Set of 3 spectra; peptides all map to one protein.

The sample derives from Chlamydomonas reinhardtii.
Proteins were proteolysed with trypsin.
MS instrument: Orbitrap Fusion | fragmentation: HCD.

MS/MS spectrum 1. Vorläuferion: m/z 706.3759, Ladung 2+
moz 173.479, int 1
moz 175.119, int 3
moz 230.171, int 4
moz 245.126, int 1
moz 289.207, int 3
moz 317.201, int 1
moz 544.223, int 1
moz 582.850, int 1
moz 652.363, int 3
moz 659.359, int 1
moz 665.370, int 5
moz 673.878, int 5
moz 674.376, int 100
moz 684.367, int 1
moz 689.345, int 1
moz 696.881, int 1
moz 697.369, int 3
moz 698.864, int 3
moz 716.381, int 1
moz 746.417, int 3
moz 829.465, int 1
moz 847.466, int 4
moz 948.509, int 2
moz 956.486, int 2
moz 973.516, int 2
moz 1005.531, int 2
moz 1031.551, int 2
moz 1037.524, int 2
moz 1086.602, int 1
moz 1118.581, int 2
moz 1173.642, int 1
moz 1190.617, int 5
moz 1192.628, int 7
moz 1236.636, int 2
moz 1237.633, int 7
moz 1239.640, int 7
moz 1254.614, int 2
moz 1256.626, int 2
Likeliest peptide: [TMT6plex]-SM[Oxidation]TTGGLSGISR (secure)
Fragment ions: {"175.119": "y1", "746.417": "y8", "847.466": "y9", "948.509": "y10", "317.201": "b1", "1037.524": "b9", "1237.633": "b11", "245.126": "y2-NH3", "1031.551": "y11-CH4SO", "659.359": "b5-CH4SO", "716.381": "b6-CH4SO", "829.465": "b7-CH4SO", "973.516": "b9-CH4SO", "1086.602": "b10-CH4SO", "1173.642": "b11-CH4SO", "289.207": "a1", "674.376": "parent-CH4SO++", "697.369": "parent-H2O++", "230.171": "tag ion"}

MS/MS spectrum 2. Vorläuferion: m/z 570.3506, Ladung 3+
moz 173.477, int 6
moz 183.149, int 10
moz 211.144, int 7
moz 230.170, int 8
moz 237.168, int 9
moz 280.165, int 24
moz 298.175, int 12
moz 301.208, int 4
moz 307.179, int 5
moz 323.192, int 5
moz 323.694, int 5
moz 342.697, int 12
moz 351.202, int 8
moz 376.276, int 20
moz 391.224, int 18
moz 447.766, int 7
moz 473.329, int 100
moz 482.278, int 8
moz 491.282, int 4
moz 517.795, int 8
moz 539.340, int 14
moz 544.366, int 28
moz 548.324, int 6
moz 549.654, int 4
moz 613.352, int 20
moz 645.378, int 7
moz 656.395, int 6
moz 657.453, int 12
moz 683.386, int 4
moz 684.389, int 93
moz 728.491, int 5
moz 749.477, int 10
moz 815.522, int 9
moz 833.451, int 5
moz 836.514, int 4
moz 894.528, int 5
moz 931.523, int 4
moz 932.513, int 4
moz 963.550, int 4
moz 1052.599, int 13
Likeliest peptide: [TMT6plex]-APSQAPLSALAPK[TMT6plex] (secure)
Fragment ions: {"376.276": "y1", "473.329": "y2", "237.168": "y2++", "544.366": "y3", "657.453": "y4", "728.491": "y5", "815.522": "y6", "656.395": "y11++", "301.208": "b1", "613.352": "b4", "684.389": "b5", "894.528": "b7", "1052.599": "b9", "963.550": "b8-H2O", "183.149": "int(PL-CO)", "211.144": "int(PL)", "280.165": "int(PLS-H2O)", "298.175": "int(PLS)", "230.170": "tag ion"}

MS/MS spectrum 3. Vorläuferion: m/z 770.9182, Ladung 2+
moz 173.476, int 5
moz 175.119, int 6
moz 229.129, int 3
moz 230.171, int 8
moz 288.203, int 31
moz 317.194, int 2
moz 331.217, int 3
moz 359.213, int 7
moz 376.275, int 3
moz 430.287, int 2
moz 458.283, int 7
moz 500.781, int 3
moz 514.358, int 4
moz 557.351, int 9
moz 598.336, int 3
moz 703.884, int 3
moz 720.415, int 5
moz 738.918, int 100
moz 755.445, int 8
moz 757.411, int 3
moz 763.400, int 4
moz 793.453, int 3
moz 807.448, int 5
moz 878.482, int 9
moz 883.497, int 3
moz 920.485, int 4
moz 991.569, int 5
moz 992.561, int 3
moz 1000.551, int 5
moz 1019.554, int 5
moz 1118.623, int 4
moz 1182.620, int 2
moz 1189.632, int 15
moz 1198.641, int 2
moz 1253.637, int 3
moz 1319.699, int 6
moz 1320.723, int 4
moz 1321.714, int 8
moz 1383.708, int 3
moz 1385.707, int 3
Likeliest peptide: [TMT6plex]-EVVYSALM[Oxidation]DLR (secure)
Fragment ions: {"175.119": "y1", "288.203": "y2", "1182.620": "y10", "359.213": "b1", "458.283": "b2", "557.351": "b3", "720.415": "b4", "807.448": "b5", "878.482": "b6", "991.569": "b7", "1253.637": "b9", "920.485": "y8-CH4SO", "1019.554": "y9-CH4SO", "1118.623": "y10-CH4SO", "1189.632": "b9-CH4SO", "331.217": "a1", "430.287": "a2", "738.918": "parent-CH4SO++", "230.171": "tag ion"}

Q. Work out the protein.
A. 1,3-beta-glucan synthase (CHLRE_03g198200v5, A0A2K3DYT3).